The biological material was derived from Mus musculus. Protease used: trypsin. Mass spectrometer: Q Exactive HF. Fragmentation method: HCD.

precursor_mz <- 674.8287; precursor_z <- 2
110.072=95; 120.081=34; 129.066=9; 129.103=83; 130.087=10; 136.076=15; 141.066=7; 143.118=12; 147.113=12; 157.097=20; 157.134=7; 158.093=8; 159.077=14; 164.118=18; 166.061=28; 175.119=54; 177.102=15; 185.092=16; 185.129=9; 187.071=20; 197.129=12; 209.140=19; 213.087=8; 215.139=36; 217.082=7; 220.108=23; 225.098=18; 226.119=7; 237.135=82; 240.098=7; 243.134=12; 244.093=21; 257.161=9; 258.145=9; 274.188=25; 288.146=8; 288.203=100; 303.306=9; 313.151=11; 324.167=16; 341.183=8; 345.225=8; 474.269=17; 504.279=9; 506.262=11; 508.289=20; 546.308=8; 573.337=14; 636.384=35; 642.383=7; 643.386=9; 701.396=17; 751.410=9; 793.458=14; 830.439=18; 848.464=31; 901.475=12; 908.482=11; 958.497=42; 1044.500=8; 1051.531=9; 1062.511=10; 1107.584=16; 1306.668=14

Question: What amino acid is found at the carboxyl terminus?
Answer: Arginine, R.

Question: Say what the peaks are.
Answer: 120.08 F immonium, 158.09 y(1)-NH3, 159.08 a(2), 175.12 y(1), 187.07 b(2), 244.09 b(3), 257.16 y(2)-NH3, 274.19 y(2), 474.27 y(4), 573.34 y(5), 701.40 y(6), 830.44 y(7), 901.48 y(8), 958.50 y(9)

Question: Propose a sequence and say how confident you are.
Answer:
1) GEGFGAEQVAEVR [99%]

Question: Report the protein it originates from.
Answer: Nesprin-2 (Syne2, Q6ZWQ0), residues 4794 to 4806.